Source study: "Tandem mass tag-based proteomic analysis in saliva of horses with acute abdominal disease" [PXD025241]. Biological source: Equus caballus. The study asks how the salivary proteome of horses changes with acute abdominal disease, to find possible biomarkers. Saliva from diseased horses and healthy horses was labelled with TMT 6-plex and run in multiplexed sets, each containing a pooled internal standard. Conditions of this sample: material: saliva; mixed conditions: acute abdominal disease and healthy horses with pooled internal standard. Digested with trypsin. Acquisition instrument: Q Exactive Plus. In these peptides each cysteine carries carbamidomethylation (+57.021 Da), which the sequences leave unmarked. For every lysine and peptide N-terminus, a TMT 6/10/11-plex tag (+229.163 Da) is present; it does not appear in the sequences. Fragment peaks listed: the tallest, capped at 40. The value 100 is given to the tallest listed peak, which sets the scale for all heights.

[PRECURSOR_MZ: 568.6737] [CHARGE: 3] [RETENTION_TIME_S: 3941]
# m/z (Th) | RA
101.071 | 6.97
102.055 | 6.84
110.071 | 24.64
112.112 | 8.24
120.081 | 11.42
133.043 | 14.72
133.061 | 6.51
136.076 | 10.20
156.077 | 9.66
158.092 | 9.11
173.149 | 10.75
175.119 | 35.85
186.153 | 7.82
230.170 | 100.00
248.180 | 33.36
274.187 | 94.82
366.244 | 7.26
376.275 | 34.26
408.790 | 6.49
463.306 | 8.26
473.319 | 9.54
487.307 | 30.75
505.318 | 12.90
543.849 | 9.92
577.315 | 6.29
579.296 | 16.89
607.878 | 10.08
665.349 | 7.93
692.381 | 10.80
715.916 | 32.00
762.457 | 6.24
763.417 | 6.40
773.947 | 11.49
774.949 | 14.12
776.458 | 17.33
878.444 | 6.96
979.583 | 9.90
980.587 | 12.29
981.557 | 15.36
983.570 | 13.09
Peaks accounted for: 175.119 is y1 +R | 274.187 is y2 +V | 366.244 is b3 2+ +KGS | 487.307 is b5 2+ +LE | 543.849 is b6 2+ +L | 607.878 is b7 2+ +Q | 715.916 is b9 2+ +TD | 158.092 is y1-NH3 | 101.071 is Imm-Q | 102.055 is Imm-E | 230.170 is whole tag
Candidate sequences:
* KGSLELQTDVR (99%)
Mass error: +0.6 ppm
Share of listed intensity explained: 49%
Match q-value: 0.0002
Measured neutral mass: 1702.999 Da